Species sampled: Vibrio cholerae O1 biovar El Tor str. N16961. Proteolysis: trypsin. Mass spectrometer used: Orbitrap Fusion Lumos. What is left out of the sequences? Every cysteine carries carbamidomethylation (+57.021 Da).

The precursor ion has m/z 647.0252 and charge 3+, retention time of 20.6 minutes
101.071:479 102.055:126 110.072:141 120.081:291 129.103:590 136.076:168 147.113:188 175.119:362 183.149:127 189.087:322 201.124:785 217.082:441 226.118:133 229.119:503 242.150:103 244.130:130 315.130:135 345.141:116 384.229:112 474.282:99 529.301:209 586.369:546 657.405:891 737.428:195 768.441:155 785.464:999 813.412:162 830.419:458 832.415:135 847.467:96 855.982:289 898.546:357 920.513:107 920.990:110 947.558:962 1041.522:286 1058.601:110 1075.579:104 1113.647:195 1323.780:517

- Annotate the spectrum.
  175.119 = y1 +R | 586.369 = y5 | 657.405 = y6 +A | 785.464 = y7 +Q | 898.546 = y8 +I | 1113.647 = y10 +SQ | 1323.780 = y12 +PL | 855.982 = y16++ | 920.513 = y17++ +E | 229.119 = b2 +VE | 1041.522 = b10 | 768.441 = y7-NH3 | 847.467 = y16-NH3++ | 201.124 = a2 | 242.150 = internal-QI | 244.130 = internal-DK | 101.071 = Imm-Q | 102.055 = Imm-E

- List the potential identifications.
  VEGSDKPLSQIQAGQLIR (confidence 0.99)

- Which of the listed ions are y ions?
  y1, y5, y6, y7, y8, y10, y12, y16 and y17.

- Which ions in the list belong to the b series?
  b2 and b10.